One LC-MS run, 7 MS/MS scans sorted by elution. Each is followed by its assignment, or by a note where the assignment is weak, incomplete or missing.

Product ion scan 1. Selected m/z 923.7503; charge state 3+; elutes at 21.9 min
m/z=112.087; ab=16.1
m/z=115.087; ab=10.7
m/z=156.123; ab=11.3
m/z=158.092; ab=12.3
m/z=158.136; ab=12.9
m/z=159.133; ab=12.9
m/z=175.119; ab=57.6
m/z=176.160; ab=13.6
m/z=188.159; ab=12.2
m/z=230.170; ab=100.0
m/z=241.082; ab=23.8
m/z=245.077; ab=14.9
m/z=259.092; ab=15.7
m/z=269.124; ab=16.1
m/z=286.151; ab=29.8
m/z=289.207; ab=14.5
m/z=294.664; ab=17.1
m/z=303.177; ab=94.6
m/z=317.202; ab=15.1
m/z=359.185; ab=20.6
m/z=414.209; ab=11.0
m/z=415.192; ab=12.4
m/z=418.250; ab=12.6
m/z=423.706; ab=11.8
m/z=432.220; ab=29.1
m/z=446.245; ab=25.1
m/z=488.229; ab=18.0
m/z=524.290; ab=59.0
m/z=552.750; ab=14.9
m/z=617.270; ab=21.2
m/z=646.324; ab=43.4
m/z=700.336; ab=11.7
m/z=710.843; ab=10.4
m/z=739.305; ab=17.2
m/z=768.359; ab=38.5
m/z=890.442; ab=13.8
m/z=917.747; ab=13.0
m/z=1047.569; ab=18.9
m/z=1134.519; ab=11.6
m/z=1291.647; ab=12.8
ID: [TMT6plex]-SEK[TMT6plex]EDEDEDEEEEEREQR at M+1
P(correct): 99%
Next best: n/a
Bond coverage: 14 of 17
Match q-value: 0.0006
Precursor neutral mass: 2768.229 Da (M+1 peak)
Peaks accounted for: imm R-17 at 112.087 | y1-17 at 158.092 | y1 at 175.119 | cleaved tag at 230.170 | EE-18 internal at 241.082 | ED internal at 245.077 | EE internal at 259.092 | y2-17 at 286.151 | a1 at 289.207 | y4^2 at 294.664 | y2 at 303.177 | b1 at 317.202 | y5^2 at 359.185 | y3-18 at 414.209 | y3-17 at 415.192 | a2 at 418.250 | y6^2 at 423.706 | y3 at 432.220 | b2 at 446.245 | y7^2 at 488.229 | b5^2 at 524.290 | y8^2 at 552.750 | y9^2 at 617.270 | b7^2 at 646.324 | y5-17 at 700.336 | b8^2 at 710.843 | y11^2 at 739.305 | b9^2 at 768.359 | precursor-17^3 at 917.747 | b5 at 1047.569 | b7 at 1291.647

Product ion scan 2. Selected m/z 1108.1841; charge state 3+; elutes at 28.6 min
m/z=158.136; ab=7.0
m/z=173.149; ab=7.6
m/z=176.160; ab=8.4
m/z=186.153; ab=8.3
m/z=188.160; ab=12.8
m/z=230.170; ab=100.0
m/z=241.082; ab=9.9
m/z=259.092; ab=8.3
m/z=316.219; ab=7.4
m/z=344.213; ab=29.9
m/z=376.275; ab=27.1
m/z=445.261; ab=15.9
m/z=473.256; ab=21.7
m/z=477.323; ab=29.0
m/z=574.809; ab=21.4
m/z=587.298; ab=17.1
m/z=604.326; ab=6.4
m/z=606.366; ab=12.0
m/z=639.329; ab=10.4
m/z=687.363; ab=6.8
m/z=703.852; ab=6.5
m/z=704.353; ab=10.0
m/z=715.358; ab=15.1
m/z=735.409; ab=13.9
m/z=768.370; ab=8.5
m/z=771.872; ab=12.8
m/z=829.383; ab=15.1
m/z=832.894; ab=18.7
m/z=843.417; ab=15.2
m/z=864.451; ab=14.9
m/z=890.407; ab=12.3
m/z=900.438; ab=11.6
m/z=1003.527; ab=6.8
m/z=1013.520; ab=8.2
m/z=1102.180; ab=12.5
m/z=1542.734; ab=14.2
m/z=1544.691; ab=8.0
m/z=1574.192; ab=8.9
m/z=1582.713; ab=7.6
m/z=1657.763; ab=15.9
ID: [TMT6plex]-NENQQGLREEDDEEEEQREEETK[TMT6plex] at M+1
P(correct): 99%
Next best: n/a
Bond coverage: 18 of 22
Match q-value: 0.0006
Precursor neutral mass: 3321.530 Da (M+1 peak)
Peaks accounted for: cleaved tag at 230.170 | EE-18 internal at 241.082 | EE internal at 259.092 | a1 at 316.219 | b1 at 344.213 | y1 at 376.275 | a2 at 445.261 | b2 at 473.256 | y2 at 477.323 | y7^2 at 574.809 | b3 at 587.298 | y3 at 606.366 | y8^2 at 639.329 | a4 at 687.363 | y9^2 at 703.852 | y9^2 iso1 at 704.353 | b4 at 715.358 | y4 at 735.409 | y10^2 at 768.370 | b11^2 at 771.872 | b12^2 at 829.383 | y11^2 at 832.894 | b5 at 843.417 | y5 at 864.451 | y12^2 at 890.407 | b6 at 900.438 | y6-17 at 1003.527 | b7 at 1013.520 | precursor-17^3 at 1102.180 | b11 at 1542.734 | b12 at 1657.763

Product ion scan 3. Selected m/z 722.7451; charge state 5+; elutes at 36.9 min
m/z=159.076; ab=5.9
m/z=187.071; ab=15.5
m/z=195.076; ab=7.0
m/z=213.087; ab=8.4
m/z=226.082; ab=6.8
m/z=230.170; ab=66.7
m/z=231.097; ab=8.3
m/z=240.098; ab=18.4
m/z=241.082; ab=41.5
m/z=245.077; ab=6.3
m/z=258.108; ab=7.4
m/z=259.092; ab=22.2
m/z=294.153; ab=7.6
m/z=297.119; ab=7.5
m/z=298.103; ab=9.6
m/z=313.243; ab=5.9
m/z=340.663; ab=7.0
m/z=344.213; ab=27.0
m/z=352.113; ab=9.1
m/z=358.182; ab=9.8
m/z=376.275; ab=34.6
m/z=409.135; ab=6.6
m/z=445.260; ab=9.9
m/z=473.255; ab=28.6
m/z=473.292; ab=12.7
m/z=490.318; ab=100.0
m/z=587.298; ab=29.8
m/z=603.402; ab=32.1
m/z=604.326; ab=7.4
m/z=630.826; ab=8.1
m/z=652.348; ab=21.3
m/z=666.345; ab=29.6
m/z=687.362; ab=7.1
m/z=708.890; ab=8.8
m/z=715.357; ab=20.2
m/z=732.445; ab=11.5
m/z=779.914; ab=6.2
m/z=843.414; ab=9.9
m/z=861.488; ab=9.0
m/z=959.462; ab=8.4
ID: [TMT6plex]-NENQQEQTK[TMT6plex]EDDEEEEQGEEEINK[TMT6plex] at M+1
P(correct): 98%
Next best: n/a
Bond coverage: 12 of 23
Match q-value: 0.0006
Precursor neutral mass: 3608.689 Da (M+1 peak)
Peaks accounted for: GE-28 internal at 159.076 | GE internal at 187.071 | cleaved tag at 230.170 | EE-28 internal at 231.097 | QE-18 internal at 240.098 | EE-18 internal at 241.082 | ED internal at 245.077 | QE internal at 258.108 | EE internal at 259.092 | b1 at 344.213 | y1 at 376.275 | a2 at 445.260 | b2 at 473.255 | y2-17 at 473.292 | y2 at 490.318 | b3 at 587.298 | y3 at 603.402 | a4 at 687.362 | b4 at 715.357 | y4 at 732.445 | b9^2 at 779.914 | b5 at 843.414 | y5 at 861.488 | b12^2 at 959.462

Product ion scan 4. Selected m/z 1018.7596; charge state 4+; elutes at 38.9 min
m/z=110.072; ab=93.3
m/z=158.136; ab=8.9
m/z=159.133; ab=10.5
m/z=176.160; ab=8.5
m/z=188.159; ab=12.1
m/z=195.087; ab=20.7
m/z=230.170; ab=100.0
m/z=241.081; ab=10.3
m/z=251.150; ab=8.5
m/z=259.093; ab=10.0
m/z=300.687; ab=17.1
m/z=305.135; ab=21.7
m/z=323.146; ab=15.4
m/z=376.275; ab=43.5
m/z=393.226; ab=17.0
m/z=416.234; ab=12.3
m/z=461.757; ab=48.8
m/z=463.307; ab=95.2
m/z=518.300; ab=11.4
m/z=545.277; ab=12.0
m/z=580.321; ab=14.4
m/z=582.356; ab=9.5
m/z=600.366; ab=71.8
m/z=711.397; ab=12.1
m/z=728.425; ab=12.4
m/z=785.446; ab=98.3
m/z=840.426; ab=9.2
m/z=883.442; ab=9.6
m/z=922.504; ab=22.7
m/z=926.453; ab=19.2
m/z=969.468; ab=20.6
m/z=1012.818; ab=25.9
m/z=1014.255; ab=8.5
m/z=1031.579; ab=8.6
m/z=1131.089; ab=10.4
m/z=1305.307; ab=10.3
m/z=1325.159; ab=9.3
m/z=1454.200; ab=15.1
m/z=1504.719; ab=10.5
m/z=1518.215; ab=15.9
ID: [TMT6plex]-GEEK[TMT6plex]EQVEEK[TMT6plex]EEEEEEEEEIHGQHSK[TMT6plex] at M+2
P(correct): 99%
Next best: n/a
Bond coverage: 16 of 25
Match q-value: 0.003
Precursor neutral mass: 4071.009 Da (M+2 peak)
Peaks accounted for: imm H at 110.072 | HG internal at 195.087 | cleaved tag at 230.170 | EE-18 internal at 241.081 | IH internal at 251.150 | EE internal at 259.093 | y3^2 at 300.687 | HGQ internal at 323.146 | y1 at 376.275 | y5^2 at 393.226 | b2 at 416.234 | y6^2 at 461.757 | y2 at 463.307 | y7^2 at 518.300 | b3 at 545.277 | b6^2 at 580.321 | y3-18 at 582.356 | y3 at 600.366 | y4-17 at 711.397 | y4 at 728.425 | y5 at 785.446 | b15^3 at 840.426 | b16^3 at 883.442 | y6 at 922.504 | b17^3 at 926.453 | b18^3 at 969.468 | b5 at 1031.579 | b13^2 at 1131.089 | b19^2 at 1518.215

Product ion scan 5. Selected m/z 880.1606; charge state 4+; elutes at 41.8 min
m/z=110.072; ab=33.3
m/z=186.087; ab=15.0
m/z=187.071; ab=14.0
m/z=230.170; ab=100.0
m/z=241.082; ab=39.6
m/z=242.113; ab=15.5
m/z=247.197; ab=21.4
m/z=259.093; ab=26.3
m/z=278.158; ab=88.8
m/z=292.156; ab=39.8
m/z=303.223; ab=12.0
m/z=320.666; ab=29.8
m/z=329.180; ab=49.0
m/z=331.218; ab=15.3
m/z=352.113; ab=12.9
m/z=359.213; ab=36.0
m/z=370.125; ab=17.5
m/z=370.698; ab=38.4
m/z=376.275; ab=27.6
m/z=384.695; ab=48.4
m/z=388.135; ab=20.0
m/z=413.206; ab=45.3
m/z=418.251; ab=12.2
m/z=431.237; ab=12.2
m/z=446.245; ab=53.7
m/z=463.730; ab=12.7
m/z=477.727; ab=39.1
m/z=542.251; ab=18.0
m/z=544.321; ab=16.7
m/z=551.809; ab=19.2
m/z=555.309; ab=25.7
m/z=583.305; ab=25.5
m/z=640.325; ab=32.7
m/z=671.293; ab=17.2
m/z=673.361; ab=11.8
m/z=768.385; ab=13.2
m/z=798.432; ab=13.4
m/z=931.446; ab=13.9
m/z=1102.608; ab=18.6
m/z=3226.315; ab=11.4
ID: [TMT6plex]-ESHGQWEEEEELEK[TMT6plex]EEEEEEEIQR
P(correct): 40%
Next best: n/a
Precursor neutral mass: 3516.613 Da
Peaks accounted for: imm H at 110.072 | cleaved tag at 230.170 | b3^2 at 292.156 | b4^2 at 320.666 | a1 at 331.218 | b1 at 359.213 | EEE-18 internal at 370.125 | b5^2 at 384.695 | EEE internal at 388.135 | a2 at 418.251 | b2 at 446.245 | b7^2 at 542.251 | a3 at 555.309 | b3 at 583.305 | b4 at 640.325 | b9^2 at 671.293 | b5 at 768.385

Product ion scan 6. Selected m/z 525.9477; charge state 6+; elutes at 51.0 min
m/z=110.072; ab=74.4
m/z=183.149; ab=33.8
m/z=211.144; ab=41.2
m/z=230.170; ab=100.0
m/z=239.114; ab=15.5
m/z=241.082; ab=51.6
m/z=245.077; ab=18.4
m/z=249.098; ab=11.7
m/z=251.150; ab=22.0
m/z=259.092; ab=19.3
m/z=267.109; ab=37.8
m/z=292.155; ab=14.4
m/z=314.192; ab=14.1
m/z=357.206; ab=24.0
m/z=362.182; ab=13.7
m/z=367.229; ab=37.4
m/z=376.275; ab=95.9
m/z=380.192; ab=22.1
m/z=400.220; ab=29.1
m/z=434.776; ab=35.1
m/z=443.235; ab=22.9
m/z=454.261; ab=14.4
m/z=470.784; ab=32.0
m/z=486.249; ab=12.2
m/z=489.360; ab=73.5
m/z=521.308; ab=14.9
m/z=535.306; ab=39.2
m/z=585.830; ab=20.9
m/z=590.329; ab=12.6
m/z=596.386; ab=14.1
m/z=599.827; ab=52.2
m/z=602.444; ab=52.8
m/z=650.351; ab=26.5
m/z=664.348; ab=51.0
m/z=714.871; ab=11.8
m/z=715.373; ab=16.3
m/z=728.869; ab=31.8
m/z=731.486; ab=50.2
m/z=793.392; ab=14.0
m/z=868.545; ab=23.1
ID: [TMT6plex]-HSEK[TMT6plex]EEEEEEDEPLIHEIIK[TMT6plex] at M+1
P(correct): 99%
Next best: n/a
Bond coverage: 15 of 19
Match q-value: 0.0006
Precursor neutral mass: 3149.643 Da (M+1 peak)
Peaks accounted for: imm H at 110.072 | PL-28 internal at 183.149 | PL internal at 211.144 | cleaved tag at 230.170 | HE-28 internal at 239.114 | EE-18 internal at 241.082 | ED internal at 245.077 | HE-18 internal at 249.098 | IH internal at 251.150 | EE internal at 259.092 | HE internal at 267.109 | b3^2 at 292.155 | b4^3 at 314.192 | b5^3 at 357.206 | IHE-18 internal at 362.182 | b1 at 367.229 | y1 at 376.275 | IHE internal at 380.192 | b6^3 at 400.220 | y5^2 at 434.776 | b7^3 at 443.235 | b2 at 454.261 | b4^2 at 470.784 | b8^3 at 486.249 | y2 at 489.360 | b5^2 at 535.306 | PLIHE internal at 590.329 | y8^2 at 596.386 | b6^2 at 599.827 | y3 at 602.444 | b7^2 at 664.348 | b8^2 at 728.869 | y4 at 731.486 | b9^2 at 793.392 | y5 at 868.545

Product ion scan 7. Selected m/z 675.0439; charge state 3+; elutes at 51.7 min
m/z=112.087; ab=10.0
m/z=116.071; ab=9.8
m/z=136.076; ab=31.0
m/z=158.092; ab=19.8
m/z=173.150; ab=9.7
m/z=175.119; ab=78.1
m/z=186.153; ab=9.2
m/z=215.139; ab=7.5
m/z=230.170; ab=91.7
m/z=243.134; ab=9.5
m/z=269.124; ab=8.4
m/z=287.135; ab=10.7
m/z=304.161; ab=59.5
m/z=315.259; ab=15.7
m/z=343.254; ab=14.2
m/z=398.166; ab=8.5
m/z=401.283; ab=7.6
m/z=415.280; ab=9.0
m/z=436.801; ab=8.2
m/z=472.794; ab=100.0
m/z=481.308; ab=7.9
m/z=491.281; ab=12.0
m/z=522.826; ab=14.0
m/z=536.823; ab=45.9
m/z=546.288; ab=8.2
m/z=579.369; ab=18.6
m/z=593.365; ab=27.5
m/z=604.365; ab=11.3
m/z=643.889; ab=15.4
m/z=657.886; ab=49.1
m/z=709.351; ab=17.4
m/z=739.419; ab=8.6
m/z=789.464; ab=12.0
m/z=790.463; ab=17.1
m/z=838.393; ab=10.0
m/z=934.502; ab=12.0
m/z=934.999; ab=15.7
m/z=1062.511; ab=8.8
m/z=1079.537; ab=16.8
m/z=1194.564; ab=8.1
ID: [TMT6plex]-LK[TMT6plex]EDQLEYLEER
P(correct): 99%
Next best: n/a
Bond coverage: 9 of 11
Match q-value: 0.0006
Precursor neutral mass: 2022.110 Da
Peaks accounted for: imm R-17 at 112.087 | imm Y at 136.076 | y1-17 at 158.092 | y1 at 175.119 | LE-28 internal at 215.139 | cleaved tag at 230.170 | LE internal at 243.134 | y2-17 at 287.135 | y2 at 304.161 | a1 at 315.259 | b1 at 343.254 | b3^2 at 415.280 | b4^2 at 472.794 | b5^2 at 536.823 | y4 at 546.288 | b6^2 at 593.365 | b7^2 at 657.886 | y5 at 709.351 | b8^2 at 739.419 | y6 at 838.393 | y8-17 at 1062.511 | y8 at 1079.537 | y9 at 1194.564

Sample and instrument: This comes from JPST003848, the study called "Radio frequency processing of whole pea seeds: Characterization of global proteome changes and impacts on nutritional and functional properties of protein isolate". Sample species: Lathyrus oleraceus subsp. oleraceus. Sample details: material: seed protein isolate. Proteins were subjected to digestion with trypsin. Instrument = Q Exactive; fragmentation = HCD.